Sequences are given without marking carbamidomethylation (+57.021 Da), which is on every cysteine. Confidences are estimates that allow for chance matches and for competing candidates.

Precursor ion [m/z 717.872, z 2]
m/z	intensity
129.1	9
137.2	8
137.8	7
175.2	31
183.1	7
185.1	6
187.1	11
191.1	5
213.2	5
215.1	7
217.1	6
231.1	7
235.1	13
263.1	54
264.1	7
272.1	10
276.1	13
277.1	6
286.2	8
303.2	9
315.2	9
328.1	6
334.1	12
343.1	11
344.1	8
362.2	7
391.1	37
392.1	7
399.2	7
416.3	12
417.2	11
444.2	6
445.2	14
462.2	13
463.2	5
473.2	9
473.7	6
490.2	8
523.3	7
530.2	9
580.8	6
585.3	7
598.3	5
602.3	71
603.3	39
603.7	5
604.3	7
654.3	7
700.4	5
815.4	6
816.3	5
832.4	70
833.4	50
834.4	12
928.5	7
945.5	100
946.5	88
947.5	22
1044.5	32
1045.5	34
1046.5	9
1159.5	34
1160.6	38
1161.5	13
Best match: GAFDVLDDWLKR (prob. 0.99)
Modified residues: none
Calculated mass: 1433.7303 Da
Share of listed intensity explained: 43%
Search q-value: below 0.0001
Source protein: Photosystem II D2 protein (psbD, Q116J3)
Annotated peaks: b(2) at 129.1, y(1) at 175.2, b(3) at 276.1, y(2)-NH3 at 286.2, y(2) at 303.2, b(4) at 391.1, b(4) isotope at 392.1, y(3)-NH3 at 399.2, y(3) at 416.3, a(5) at 462.2, y(7) 2+ or b(5)-NH3 at 473.2, b(5) at 490.2, y(4) at 602.3, y(6) at 832.4, y(7)-NH3 at 928.5, y(7) at 945.5, y(8) at 1044.5, y(9) at 1159.5

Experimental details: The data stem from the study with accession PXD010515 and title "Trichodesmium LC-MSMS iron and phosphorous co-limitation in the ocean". Sample from Trichodesmium erythraeum IMS101. Recorded for this sample: strain: IMS101. The proteins underwent trypsin digestion. These spectra were measured on Orbitrap Fusion. Fragments were measured at unit resolution, so match them within 0.5 m/z.